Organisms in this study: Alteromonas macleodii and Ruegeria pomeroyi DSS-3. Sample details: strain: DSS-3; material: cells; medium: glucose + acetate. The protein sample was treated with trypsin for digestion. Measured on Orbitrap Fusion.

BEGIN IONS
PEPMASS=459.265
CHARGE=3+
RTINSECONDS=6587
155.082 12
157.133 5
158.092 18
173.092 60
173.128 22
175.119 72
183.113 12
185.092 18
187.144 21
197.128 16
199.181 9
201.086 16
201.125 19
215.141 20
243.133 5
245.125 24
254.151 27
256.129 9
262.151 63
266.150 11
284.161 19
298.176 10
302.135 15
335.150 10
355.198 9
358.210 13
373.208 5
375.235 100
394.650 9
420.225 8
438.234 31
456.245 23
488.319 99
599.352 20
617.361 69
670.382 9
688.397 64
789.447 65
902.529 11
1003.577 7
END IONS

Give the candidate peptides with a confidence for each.
ATVTTITAELLSR, probability 99%

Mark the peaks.
175.119 (y1 +R); 262.151 (y2 +S); 375.235 (y3 +L); 488.319 (y4 +L); 617.361 (y5 +E); 789.447 (y7 +TA); 902.529 (y8 +I); 1003.577 (y9 +T); 173.092 (b2 +AT); 373.208 (b4 +VT); 158.092 (y1-NH3); 245.125 (y2-NH3); 358.210 (y3-NH3); 599.352 (y5-H2O); 155.082 (b2-H2O); 254.151 (b3-H2O); 355.198 (b4-H2O); 456.245 (b5-H2O); 670.382 (b7-H2O); 688.397 (prec++); 173.128 (int. TV-CO); 183.113 (int. TV-H2O); 187.144 (int. TI-CO); 197.128 (int. TI-H2O); 201.086 (int. AE); 201.125 (int. TV); 215.141 (int. TI); 243.133 (int. EL); 302.135 (int. TAE)